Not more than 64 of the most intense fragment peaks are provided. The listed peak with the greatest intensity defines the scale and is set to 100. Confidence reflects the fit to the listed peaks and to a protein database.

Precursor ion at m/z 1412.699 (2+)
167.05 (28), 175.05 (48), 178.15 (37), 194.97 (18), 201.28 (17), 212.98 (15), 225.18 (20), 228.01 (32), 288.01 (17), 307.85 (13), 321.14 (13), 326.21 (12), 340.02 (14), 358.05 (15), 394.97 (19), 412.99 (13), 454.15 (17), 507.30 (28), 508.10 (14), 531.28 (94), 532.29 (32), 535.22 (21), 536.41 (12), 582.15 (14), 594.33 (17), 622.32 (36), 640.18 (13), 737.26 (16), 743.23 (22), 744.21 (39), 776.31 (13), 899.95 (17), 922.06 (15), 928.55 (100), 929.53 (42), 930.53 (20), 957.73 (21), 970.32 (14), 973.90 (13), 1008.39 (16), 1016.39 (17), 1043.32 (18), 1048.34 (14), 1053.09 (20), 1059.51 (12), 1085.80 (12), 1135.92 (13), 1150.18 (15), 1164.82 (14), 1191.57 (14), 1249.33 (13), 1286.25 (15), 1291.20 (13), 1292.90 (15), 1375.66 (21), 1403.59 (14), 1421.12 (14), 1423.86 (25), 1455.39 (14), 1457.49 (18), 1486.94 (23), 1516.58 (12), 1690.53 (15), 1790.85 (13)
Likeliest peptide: LNIGHSNANITGEQALFDGQ(+0.98)PDLKDR
Estimated probability: 0.55
Competing matches: something else [0.45]
Measured neutral mass: 2823.383 Da
Fragment ions:
ion	m/z
y1	175.05
y4	531.28
y10	1191.57
y12	1375.66
y16	1790.85
b2	228.01
b5	535.22
b6	622.32
b10-H2O	1016.39
a5	507.30
a6	594.33
parent-H2O 2+	1403.59
y4 13C	532.29

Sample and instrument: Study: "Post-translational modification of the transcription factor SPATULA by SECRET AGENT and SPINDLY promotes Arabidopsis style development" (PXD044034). Sample: Arabidopsis thaliana. Sample conditions: material: inflorescence. Digestion enzyme: trypsin. Spectra from Orbitrap Fusion, fragmentation method HCD. The fragment scans are low resolution (about ±0.5 m/z).